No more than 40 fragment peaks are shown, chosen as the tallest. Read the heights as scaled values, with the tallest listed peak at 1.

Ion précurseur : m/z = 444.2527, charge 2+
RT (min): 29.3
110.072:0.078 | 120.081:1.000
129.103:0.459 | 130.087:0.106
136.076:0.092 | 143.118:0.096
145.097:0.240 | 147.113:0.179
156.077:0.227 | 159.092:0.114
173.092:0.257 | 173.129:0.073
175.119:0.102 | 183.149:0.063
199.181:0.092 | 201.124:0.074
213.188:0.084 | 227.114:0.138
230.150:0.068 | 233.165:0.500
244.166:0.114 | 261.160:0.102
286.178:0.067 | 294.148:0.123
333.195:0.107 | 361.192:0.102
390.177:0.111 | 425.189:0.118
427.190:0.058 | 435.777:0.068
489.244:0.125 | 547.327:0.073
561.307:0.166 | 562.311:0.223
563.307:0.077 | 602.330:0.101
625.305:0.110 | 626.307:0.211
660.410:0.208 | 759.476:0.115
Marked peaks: Imm-H = 110.072, Imm-Y = 136.076, a2+ = 145.097, y1+ = 156.077, b2+ = 173.092, y2+ = 227.114, b3+ = 286.178, y3+ = 390.177, y4+ = 489.244, y5+ = 602.330
Assignment: TALIVYAH, firm, 99%
Modifications: none
Molecular formula: C42H66N10O11
Monoisotopic mass: 886.4913 Da
From protein: NAD(P)H dehydrogenase [quinone] 1 (nqo1, A0A2R8PW65)
Residues: 5-12
Residues the ladder does not order: T1-A2

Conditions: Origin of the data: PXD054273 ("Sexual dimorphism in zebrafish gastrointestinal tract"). Sample from Danio rerio. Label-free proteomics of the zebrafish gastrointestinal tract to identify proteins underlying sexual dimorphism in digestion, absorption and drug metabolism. Experimental condition: material: gastrointestinal tract. Proteolytic enzyme: trypsin. Fragment spectra were generated by HCD and measured on Q Exactive HF.